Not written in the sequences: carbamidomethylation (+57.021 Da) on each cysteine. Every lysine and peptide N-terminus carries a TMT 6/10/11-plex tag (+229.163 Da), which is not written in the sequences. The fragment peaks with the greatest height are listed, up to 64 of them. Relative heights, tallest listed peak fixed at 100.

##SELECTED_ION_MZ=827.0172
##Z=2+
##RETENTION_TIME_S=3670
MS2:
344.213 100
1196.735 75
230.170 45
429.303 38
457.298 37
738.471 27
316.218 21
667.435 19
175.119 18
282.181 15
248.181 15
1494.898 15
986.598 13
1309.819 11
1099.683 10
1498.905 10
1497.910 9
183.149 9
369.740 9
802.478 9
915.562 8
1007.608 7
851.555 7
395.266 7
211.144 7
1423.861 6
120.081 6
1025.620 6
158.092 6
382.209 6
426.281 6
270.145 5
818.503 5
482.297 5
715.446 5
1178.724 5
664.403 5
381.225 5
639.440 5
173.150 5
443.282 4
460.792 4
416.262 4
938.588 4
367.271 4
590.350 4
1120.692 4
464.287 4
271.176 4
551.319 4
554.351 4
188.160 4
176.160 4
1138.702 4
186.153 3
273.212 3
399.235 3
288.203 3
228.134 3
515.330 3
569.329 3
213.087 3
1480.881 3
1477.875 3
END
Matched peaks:
175.12 → y1
288.20 → y2
416.26 → y3
515.33 → y4
715.45 → y6
802.48 → y7
915.56 → y8
986.60 → y9
1099.68 → y10
1196.74 → y11
1309.82 → y12
344.21 → b1
457.30 → b2
554.35 → b3
667.44 → b4
738.47 → b5
851.56 → b6
938.59 → b7
1025.62 → b8
1138.70 → b9
158.09 → y1-NH3
271.18 → y2-NH3
399.24 → y3-NH3
1178.72 → y11-H2O
1007.61 → b8-H2O
1120.69 → b9-H2O
316.22 → a1
429.30 → a2
639.44 → a4
818.50 → precursor-NH3(2+)
183.15 → int. LP-CO
211.14 → int. LP
228.13 → int. VQ
282.18 → int. PLA
395.27 → int. LPLA
482.30 → int. PLALS
569.33 → int. PLALSS
230.17 → whole tag
Peptide: NLPLALSSLVQLR
Chance of being right: 0.99
Modified residues: only the fixed ones | Elemental formula: C72[13C]4H134N19[15N]O20 | Calculated monoisotopic mass: 1652.0188 Da | Matched intensity: 79% | Protein match: Alpha-1,3/1,6-mannosyltransferase ALG2 (Alg2, A6KJG8) | Neutral mass: 1652.020 Da | Residues the ladder does not order: none

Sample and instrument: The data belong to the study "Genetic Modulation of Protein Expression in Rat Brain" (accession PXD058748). The biological source of the sample is Rattus norvegicus. Protein cleavage by trypsin. The spectra come from Orbitrap Fusion, and fragmentation was by HCD.